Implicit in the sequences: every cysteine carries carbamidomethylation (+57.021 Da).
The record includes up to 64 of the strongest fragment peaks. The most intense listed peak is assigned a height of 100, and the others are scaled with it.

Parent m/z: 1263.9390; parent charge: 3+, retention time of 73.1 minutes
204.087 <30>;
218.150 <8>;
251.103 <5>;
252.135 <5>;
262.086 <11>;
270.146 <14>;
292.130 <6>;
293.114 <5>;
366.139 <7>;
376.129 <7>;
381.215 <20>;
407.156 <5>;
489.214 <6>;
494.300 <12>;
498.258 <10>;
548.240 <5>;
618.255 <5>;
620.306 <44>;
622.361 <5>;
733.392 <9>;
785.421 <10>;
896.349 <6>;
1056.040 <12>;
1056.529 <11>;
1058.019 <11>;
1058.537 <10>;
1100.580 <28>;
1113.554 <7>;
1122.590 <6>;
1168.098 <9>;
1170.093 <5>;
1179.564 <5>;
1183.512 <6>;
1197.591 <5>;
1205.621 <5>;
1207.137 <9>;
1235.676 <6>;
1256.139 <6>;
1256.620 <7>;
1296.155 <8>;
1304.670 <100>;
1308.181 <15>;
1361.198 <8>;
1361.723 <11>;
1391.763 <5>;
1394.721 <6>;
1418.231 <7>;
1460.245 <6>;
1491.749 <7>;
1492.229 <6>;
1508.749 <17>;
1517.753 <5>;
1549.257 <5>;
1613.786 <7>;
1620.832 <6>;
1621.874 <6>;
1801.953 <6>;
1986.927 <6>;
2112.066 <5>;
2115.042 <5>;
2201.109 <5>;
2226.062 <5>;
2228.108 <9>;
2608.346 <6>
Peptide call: SSINYENM(+15.99)NIPTALDFYQTSLRDPAFYQLYAK
Conf.: 90%
PTMs: oxidation on M8
Theoretical neutral mass: 3788.8032 Da
Precursor error: -2.1 ppm
Share of listed intensity explained: 51%
Bonds covered: 15 of 31
Species: Galleria mellonella
Order taken from the database: S1-N7, F16-D23, P24-F26, A31-K32
Fragment ions: 218.150 -> y2, 381.215 -> y3, 494.300 -> y4, 622.361 -> y5, 785.421 -> y6, 1100.580 -> y9, 1056.040 -> y17++, 2226.062 -> y18, 1113.554 -> y18++, 1170.093 -> y19++, 1205.621 -> y20++, 1256.139 -> y21++, 2608.346 -> y22, 1304.670 -> y22++, 1361.198 -> y23++, 1418.231 -> y24++, 1491.749 -> y25++, 1197.591 -> y10-H2O, 1296.155 -> y22-NH3++, 270.146 -> b3-H2O, 548.240 -> b5-NH3, 262.086 -> NM(+15.99) internal, 292.130 -> YQ internal, 293.114 -> YE internal, 376.129 -> NM(+15.99)N internal, 407.156 -> NYE internal, 489.214 -> NM(+15.99)NI internal, 498.258 -> PTALD internal

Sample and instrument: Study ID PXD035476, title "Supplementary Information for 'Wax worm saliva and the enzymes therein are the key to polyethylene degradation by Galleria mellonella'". Organism(s): Galleria mellonella. Recorded for this sample: material: saliva; time: larva; medium: beeswax. For digestion, trypsin was used. Spectrometer: Q Exactive HF.